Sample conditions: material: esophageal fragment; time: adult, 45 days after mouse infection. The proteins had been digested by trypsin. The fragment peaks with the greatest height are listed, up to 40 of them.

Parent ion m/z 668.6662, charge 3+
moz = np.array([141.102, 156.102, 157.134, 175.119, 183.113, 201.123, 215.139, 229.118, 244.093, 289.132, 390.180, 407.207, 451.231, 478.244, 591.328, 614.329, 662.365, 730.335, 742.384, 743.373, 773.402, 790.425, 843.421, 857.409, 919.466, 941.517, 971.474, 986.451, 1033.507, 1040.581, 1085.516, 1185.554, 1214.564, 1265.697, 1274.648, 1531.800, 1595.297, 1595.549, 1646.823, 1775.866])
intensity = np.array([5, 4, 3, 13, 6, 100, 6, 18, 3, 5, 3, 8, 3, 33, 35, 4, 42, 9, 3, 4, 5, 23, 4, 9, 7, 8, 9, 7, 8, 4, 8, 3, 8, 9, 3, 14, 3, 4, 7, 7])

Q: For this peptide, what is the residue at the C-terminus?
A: Arginine (R).

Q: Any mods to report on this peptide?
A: No modification to report.

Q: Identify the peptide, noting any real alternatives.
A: DLEDTRLQNEQAIATMR (99%)

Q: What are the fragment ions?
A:
175.119,y1
407.207,y3
478.244,y4
591.328,y5
662.365,y6
790.425,y7
919.466,y8
1033.507,y9
1274.648,y11
1531.800,y13
1646.823,y14
1775.866,y15
229.118,b2
730.335,b6
843.421,b7
971.474,b8
1085.516,b9
1214.564,b10
289.132,y2-NH3
390.180,y3-NH3
773.402,y7-NH3
451.231,y8-H2O(2+)
201.123,a2
244.093,internal NE

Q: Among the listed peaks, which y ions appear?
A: y1, y3, y4, y5, y6, y7, y8, y9, y11, y13, y14 and y15.